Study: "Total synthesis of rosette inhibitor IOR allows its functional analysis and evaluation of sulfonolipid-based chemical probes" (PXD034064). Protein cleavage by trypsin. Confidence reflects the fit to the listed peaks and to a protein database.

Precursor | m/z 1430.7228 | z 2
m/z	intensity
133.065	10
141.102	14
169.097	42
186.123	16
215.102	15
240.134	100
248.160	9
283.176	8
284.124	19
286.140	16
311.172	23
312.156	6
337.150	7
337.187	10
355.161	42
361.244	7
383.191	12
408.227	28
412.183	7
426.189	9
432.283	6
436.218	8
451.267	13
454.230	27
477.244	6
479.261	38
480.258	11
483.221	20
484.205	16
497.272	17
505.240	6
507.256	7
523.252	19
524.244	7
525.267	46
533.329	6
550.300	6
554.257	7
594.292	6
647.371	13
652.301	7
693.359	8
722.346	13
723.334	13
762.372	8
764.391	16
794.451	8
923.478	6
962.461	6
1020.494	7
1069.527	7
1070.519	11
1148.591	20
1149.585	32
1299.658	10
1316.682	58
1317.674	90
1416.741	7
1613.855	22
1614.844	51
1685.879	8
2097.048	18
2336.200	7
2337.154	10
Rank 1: DVAPAAPAAPADQAPTVPAPQ[Deamidated]EFNTAITK (prob. 90%)
Elemental formula: C127H198N32O43 | Mass error: +0.7 ppm | Observed mass: 2859.431 Da
Labelled peaks:
240.13 → int APA
1317.67 → y12
1614.84 → y15
525.27 → b6
355.16 → int APAD
479.26 → int PAAPAA
1149.59 → y10
408.23 → int PAAPA
454.23 → b5
311.17 → int APAA
483.22 → int PADQA
284.12 → int PAD
523.25 → int PAAPAD
2097.05 → y20
497.27 → a6
764.39 → b9
286.14 → b3
215.10 → b2
647.37 → y6
383.19 → b4
337.19 → int PAAP
1299.66 → y12-H2O
248.16 → y2
794.45 → y7
693.36 → b8
1685.88 → y16
436.22 → b5-H2O
2336.20 → y23
1416.74 → y13
507.26 → b6-H2O
361.24 → y3
412.18 → int PADQ
432.28 → y4
533.33 → y5
923.48 → y8